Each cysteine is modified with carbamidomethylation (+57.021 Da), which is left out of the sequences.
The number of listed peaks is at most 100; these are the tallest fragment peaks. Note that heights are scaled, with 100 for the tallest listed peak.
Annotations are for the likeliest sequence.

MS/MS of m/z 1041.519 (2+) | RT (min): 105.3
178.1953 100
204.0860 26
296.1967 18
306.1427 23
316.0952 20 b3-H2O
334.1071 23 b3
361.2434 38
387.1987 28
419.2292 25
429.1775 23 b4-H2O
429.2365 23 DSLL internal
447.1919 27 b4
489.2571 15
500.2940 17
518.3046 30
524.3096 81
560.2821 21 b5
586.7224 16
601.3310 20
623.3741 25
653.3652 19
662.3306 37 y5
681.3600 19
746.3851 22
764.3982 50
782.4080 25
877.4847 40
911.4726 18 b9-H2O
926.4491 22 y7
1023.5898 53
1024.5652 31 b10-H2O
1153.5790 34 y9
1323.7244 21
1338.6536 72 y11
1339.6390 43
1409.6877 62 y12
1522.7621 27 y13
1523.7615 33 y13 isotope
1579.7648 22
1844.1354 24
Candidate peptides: {"MDSLLIAGQINTYCQNIK": "probable"}
Theoretical neutral mass: 2081.0285 Da; Protein: Eukaryotic translation initiation factor 3 subunit H (EIF3H, O15372); Position in protein: 314-331; Organism: Homo sapiens; Observed mass: 2081.023 Da; Order taken from the database: M1-S3, G8-Q9, I10-N11, T12-Y13, C14-K18

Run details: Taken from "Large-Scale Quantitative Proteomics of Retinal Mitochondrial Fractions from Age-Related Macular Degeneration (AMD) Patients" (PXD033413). The biological source of the sample is Homo sapiens. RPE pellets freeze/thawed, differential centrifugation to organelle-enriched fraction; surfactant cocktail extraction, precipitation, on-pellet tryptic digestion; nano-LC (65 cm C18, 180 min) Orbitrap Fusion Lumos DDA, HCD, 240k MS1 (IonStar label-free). Conditions of this sample: material: retinal pigment epithelium, organelle-enriched fraction; clinical group: early AMD (Minnesota Grading System stage 2). Protein digestion was performed with trypsin. The mass spectrometer was Orbitrap Fusion Lumos.